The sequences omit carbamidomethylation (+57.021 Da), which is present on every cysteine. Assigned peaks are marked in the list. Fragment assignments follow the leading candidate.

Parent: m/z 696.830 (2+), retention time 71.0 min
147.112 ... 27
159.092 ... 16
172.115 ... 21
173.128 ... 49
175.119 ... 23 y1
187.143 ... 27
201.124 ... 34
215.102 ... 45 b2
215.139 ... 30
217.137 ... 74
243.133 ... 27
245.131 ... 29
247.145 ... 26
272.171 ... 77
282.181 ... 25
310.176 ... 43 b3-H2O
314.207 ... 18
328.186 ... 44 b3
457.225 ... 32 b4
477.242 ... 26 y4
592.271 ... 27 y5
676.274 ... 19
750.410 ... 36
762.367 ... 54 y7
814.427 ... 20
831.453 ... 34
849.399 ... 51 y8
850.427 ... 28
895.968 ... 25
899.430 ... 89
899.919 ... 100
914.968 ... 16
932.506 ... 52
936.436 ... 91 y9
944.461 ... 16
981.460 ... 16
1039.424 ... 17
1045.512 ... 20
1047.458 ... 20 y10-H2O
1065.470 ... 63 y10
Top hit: (+42.01)-ATLESSGLDSQSR (prob. 0.99)
Modified residues: acetylation on the N-terminus; Elemental formula: C55H93N17O25; Theoretical neutral mass: 1391.6529 Da; Observed mass: 1391.645 Da; Order taken from the database: A1-T2, G7-L8, S10-S12

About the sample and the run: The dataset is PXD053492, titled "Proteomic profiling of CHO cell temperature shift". The sample derives from Cricetulus griseus. Conditions of this sample: strain: CHO-K1 (monoclonal antibody producing); material: cells; medium: SFM-II; treatment: temperature shift to 31 °C. For digestion, trypsin was used. Spectra were recorded on Orbitrap Eclipse using HCD fragmentation.